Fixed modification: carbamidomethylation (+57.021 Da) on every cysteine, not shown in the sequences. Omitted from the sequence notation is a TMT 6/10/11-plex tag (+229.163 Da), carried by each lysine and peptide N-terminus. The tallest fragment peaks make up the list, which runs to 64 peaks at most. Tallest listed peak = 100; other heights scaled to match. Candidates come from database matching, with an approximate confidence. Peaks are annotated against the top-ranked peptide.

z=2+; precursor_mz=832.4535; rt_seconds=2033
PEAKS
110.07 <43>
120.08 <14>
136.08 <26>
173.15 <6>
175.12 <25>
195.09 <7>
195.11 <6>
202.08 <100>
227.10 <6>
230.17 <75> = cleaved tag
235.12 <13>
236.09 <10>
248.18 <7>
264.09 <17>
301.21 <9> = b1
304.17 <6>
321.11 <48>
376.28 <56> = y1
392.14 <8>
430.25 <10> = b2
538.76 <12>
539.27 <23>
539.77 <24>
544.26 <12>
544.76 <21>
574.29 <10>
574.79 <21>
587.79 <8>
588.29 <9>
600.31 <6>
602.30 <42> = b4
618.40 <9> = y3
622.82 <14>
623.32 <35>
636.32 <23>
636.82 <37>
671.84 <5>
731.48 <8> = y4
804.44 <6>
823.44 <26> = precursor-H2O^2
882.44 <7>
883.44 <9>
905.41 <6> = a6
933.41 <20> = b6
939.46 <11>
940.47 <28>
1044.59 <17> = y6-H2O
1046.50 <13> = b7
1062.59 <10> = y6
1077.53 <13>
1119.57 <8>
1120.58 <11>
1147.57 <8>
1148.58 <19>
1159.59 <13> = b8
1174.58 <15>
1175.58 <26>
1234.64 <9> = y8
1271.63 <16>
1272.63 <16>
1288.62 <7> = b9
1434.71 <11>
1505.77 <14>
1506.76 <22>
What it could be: {"AEGDW[Oxidation]ELLEK": 0.70}

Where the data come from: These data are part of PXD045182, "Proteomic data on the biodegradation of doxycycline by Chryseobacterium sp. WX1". The sample was prepared from Chryseobacterium sp. P567. Sample details: strain: WX1; material: cells; time: 24 h; medium: doxycycline degradation medium. Proteins were proteolysed with trypsin. Recorded with HCD fragmentation (instrument: Orbitrap Exploris 480).